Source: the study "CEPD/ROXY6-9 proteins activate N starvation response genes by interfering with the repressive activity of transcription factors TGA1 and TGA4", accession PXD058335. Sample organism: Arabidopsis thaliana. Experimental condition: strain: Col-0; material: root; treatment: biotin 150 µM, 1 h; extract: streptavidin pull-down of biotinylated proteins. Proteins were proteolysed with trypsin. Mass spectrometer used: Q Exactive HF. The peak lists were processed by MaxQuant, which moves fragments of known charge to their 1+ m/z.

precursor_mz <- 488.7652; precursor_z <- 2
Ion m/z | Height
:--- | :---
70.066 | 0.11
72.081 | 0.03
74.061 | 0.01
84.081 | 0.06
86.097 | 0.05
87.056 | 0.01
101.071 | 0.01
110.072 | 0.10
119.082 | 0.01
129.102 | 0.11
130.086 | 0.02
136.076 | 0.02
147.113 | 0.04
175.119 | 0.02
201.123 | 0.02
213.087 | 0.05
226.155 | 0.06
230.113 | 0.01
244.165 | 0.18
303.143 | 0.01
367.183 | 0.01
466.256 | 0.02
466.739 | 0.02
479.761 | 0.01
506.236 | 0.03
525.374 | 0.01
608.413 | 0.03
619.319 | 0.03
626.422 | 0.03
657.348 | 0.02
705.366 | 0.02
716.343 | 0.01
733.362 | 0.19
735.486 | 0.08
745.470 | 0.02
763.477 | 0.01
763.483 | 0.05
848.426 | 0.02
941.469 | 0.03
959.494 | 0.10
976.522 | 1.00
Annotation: y1 (147.113), y2 (244.165), b4 (506.236), b5 (619.319), b6 (733.362), b6^2+ (367.183), y1-H2O (129.102), y1-NH3 (130.086), y2-H2O (226.155), b2-NH3 (303.143), a6 (705.366), precursor-H2O^2+ (479.761), precursor (976.522), P immonium (70.066), K-NH3 immonium (84.081), L/I immonium (86.097), N immonium (87.056), Y immonium (136.076)
Interpretation: YRGELNPK
Match confidence: confident
PTMs: none
Elemental formula: C43H69N13O13
Monoisotopic mass: 975.5138 Da
Mass error: +2.1 ppm
Cleavages seen: 4 of 7
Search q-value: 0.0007
Precursor neutral mass: 975.516 Da